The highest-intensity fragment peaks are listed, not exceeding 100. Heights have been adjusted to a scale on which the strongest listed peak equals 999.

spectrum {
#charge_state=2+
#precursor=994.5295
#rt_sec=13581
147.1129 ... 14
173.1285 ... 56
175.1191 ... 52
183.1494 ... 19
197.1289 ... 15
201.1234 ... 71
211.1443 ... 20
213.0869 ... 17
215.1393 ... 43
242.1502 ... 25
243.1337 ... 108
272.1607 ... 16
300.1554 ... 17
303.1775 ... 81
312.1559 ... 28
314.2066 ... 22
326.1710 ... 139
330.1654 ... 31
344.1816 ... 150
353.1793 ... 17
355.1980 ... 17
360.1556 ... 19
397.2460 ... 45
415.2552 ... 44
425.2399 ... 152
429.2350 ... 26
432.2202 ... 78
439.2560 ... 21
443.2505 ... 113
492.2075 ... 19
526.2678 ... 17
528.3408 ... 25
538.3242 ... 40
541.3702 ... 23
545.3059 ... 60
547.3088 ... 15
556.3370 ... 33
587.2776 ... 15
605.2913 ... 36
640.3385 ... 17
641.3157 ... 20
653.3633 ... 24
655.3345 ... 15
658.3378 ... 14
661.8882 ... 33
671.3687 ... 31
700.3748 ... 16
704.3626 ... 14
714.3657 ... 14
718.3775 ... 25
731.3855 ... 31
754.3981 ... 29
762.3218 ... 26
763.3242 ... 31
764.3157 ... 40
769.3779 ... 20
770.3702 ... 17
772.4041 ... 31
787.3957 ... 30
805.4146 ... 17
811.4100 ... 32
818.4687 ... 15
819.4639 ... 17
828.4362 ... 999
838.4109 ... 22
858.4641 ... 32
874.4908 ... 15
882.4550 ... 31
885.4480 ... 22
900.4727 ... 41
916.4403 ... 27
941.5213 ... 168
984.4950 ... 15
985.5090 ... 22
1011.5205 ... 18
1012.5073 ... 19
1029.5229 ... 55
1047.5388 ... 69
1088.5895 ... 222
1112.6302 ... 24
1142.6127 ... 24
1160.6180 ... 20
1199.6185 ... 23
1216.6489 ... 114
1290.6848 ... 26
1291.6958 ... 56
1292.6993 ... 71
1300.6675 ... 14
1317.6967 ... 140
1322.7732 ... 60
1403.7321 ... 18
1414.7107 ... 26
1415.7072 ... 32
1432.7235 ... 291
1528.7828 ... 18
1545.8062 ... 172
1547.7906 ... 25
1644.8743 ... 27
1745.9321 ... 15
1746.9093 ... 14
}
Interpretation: LETVIDTQFIPWLEQR
Confidence: near certain
Elemental formula: C92H142N22O27
Precursor error: +1.5 ppm
Intensity explained: 77%
Cleavages seen: 14 of 15
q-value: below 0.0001
Neutral mass: 1987.044 Da
Peak assignments: y6+ = 828.4362, y11+ = 1432.7235, y8+ = 1088.5895, y12+ = 1545.8062, y7+ = 941.5213, b4-H2O+ = 425.2399, b3+ = 344.1816, y10+ = 1317.6967, b3-H2O+ = 326.1710, y9+ = 1216.6489, b4+ = 443.2505, b2+ = 243.1337, y2+ = 303.1775, y3+ = 432.2202, internal TV = 201.1234, b9+ = 1047.5388, y4+ = 545.3059, internal TV-CO = 173.1285, b9-H2O+ = 1029.5229, y1+ = 175.1191, a4+ = 415.2552, a2+ = 215.1393, b8+ = 900.4727, b5-H2O+ = 538.3242, b5+ = 556.3370, y11-NH3+ = 1415.7072, y6-NH3+ = 811.4100, y5+ = 731.3855, internal ETV = 330.1654, b7+ = 772.4041, b8-H2O+ = 882.4550, b7-H2O+ = 754.3981, internal ETV-H2O = 312.1559, y13+ = 1644.8743, internal TVID = 429.2350, y11-H2O+ = 1414.7107, a5+ = 528.3408, b10-H2O+ = 1142.6127, y9-NH3+ = 1199.6185, internal TVI = 314.2066, internal IP = 211.1443, b10+ = 1160.6180, internal IP-CO = 183.1494, internal DTQF = 492.2075, y12-NH3+ = 1528.7828, internal PWLE = 526.2678, y14+ = 1745.9321, y10-NH3+ = 1300.6675

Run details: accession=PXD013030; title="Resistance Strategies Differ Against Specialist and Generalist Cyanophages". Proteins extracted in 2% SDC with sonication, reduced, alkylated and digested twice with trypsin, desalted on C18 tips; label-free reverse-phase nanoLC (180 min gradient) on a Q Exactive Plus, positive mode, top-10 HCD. The sample: organism: Synechococcus; treatment: cyanophage infection. The proteins had been digested by trypsin. Fragmentation was carried out by HCD.